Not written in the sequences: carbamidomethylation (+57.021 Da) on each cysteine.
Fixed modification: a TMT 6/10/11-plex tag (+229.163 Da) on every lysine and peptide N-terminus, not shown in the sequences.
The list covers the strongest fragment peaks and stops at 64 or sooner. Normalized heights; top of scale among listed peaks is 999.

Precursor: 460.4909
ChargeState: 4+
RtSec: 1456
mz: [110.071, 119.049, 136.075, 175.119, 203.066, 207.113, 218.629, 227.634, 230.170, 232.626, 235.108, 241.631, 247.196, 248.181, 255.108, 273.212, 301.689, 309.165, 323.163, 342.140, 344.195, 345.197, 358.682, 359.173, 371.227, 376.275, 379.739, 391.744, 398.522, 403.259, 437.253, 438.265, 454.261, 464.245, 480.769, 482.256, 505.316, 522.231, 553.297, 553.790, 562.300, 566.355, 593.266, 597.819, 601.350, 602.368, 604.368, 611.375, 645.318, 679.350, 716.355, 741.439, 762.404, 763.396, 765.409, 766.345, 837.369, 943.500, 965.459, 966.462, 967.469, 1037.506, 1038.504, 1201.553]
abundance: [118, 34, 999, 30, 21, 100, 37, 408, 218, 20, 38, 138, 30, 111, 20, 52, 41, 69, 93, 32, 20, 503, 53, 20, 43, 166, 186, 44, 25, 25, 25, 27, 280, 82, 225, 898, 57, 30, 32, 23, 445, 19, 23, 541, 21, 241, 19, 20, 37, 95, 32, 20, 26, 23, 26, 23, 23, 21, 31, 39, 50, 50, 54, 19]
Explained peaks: 376.28 y1 +K | 505.32 y2 +E | 602.37 y3 +P | 301.69 y3(2+) | 379.74 y4(2+) +R | 437.25 y5(2+) +D | 480.77 y6(2+) +S | 562.30 y7(2+) +Y | 597.82 y8(2+) +A | 679.35 y9(2+) +Y | 345.20 b1 +D | 482.26 b2 +H | 241.63 b2(2+) | 645.32 b3 +Y | 323.16 b3(2+) | 716.36 b4 +A | 358.68 b4(2+) | 741.44 y4-NH3 | 371.23 y4-NH3(2+) | 943.50 y6-NH3 | 553.30 y7-H2O(2+) | 553.79 y7-NH3(2+) | 464.25 b2-H2O | 232.63 b2-H2O(2+) | 454.26 a2 | 203.07 internal SD | 207.11 internal YA-CO | 235.11 internal YA | 522.23 internal YSDR | 110.07 Imm-H | 136.08 Imm-Y | 230.17 whole tag
Best hit: DHYAYSDRPEK
Chance of being right: 0.99
Lower-ranked matches: -
Chemical formula: C76[13C]8H125N19[15N]2O25
Precursor error: -1.1 ppm
Organism: Mus musculus
Neutral mass: 1837.934 Da

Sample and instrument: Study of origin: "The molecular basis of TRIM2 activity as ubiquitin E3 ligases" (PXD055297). The study's record names Homo sapiens and Mus musculus. Sample conditions: method: TMT isobaric labelling, high pH reversed-phase fractionation, nanoLC-MS/MS DDA; fraction: fraction 7. Enzyme used for proteolysis: trypsin. Fragmentation: HCD.